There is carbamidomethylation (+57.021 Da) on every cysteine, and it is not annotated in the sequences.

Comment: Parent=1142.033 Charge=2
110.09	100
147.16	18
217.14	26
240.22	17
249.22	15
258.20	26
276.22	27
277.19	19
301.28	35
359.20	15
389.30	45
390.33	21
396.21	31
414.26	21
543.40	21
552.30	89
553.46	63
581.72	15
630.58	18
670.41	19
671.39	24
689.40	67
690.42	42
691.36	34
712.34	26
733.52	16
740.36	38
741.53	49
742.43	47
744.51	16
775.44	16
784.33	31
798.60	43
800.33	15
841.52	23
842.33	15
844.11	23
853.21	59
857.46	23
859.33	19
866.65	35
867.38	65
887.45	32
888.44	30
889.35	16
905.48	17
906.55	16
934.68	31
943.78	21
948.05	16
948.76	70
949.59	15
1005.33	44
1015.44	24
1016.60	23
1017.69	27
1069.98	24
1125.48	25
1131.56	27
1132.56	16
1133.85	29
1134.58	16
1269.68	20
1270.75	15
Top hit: IMNDEHFQHGGTNIHYLEK - very high
Mods: none | Bonds covered: 13 of 18 | Observed mass: 2282.051 Da | Order not fixed by the main ion series: I1-N3, E5-H6, T12-N13
Identified fragments: 147.16 y1, 276.22 y2, 389.30 y3, 552.30 y4, 689.40 y5, 1017.69 y8, 1131.56 y10, 905.48 y15^2, 359.20 b3, 740.36 b6, 887.45 b7, 1015.44 b8, 741.53 b13^2, 866.65 b15^2, 948.05 b16^2, 258.20 y2-18, 671.39 y5-18, 1134.58 b9-18, 217.14 a2, 712.34 a6, 859.33 a7, 110.09 H immonium, 1132.56 y10 iso1

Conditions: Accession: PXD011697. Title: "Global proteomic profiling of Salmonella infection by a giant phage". Recorded for this sample: organism: Salmonella enterica serovar Typhimurium; material: cells; medium: M9CA medium with glucose. Cleaved with trypsin. Instrument = Orbitrap Fusion Lumos. The fragment scans are low resolution (about ±0.5 m/z).